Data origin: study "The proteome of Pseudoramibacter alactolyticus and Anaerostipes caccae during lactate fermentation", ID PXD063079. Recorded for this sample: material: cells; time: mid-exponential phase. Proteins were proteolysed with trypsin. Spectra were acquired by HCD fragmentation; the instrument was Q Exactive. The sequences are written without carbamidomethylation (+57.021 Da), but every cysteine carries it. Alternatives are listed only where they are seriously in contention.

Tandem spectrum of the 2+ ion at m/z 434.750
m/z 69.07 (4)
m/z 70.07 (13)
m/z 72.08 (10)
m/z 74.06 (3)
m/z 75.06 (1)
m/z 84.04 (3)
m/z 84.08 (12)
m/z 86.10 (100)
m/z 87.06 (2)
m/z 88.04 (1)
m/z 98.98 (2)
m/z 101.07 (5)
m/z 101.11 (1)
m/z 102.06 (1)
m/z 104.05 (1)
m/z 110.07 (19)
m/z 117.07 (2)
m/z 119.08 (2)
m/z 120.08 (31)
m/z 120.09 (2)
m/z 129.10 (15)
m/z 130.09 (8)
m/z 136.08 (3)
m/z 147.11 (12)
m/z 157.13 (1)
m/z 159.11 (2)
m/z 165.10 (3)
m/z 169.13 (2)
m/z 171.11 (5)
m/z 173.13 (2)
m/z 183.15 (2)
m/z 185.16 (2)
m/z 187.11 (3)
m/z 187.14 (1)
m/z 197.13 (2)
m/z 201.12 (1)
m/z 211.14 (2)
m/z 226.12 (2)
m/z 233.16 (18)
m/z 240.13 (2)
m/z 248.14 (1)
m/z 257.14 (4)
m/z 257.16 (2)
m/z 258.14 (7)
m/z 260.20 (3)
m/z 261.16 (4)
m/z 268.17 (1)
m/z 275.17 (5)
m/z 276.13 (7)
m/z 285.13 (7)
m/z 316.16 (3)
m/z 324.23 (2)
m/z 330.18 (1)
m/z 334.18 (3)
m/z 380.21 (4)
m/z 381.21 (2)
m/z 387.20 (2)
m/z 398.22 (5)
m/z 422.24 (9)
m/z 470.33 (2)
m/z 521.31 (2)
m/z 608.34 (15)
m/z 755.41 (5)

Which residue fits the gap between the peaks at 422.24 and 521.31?
The residue matching the gap of 99.07 is valine (V), residue mass 99.07.

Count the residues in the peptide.
It contains 7 residues.

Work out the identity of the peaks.
86.10 → Imm-L/I
120.08 → Imm-F
233.16 → a2+
129.10 → y1-H2O+
608.34 → y5+
147.11 → y1+
84.08 → Imm-K-NH3
72.08 → Imm-V
422.24 → y3+
130.09 → y1-NH3+
258.14 → y2-NH3+
276.13 → int FQ
275.17 → y2+
755.41 → y6+
101.07 → Imm-Q
261.16 → b2+
334.18 → int FSV
316.16 → int FSV-H2O
187.11 → int SV
84.04 → Imm-Q-NH3
257.16 → y2-H2O+
159.11 → int SV-CO
521.31 → y4+
248.14 → int FQ-CO
330.18 → b3-H2O+
101.11 → Imm-K

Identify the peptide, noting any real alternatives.
IFSVFQK
Estimated confidence: secure

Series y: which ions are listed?
y1, y2, y3, y4, y5 and y6.